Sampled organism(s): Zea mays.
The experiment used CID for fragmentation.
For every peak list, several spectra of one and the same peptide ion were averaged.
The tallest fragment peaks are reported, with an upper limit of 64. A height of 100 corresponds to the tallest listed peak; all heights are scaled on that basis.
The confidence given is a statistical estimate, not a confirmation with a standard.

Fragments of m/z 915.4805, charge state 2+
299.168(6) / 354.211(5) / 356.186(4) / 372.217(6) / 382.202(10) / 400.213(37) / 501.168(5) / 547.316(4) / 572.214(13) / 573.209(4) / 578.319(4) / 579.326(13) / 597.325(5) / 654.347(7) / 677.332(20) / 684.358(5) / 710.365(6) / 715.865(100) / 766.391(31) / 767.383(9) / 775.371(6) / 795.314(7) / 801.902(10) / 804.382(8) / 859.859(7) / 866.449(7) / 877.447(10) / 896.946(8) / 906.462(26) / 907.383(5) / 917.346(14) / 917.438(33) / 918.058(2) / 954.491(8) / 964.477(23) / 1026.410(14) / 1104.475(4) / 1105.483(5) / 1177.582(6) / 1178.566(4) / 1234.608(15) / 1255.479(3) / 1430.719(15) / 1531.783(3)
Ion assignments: 677.332 = y5; 877.447 = y7 +SL; 964.477 = y8 +S; 1177.582 = y11 +GGV; 1234.608 = y12 +G; 1430.719 = y14 +PV; 715.865 = y14++; 1531.783 = y15 +T; 766.391 = y15++; 801.902 = y16++ +A; 299.168 = b4; 400.213 = b5 +T; 710.365 = b9; 767.383 = b10 +G; 866.449 = b11 +V; 382.202 = b5-H2O; 578.319 = b7-H2O; 372.217 = a5; 906.462 = prec-H2O++; 1178.566 = y11 isotope
Possible identities:
  GGLATPVGGGVSSLNM(ox)QLR (99%)
Modifications: oxidation on M16
Calculated mass: 1828.9465 Da
Residues the ladder does not order: G1-L3, P6-V7, S13-L14, N15-R19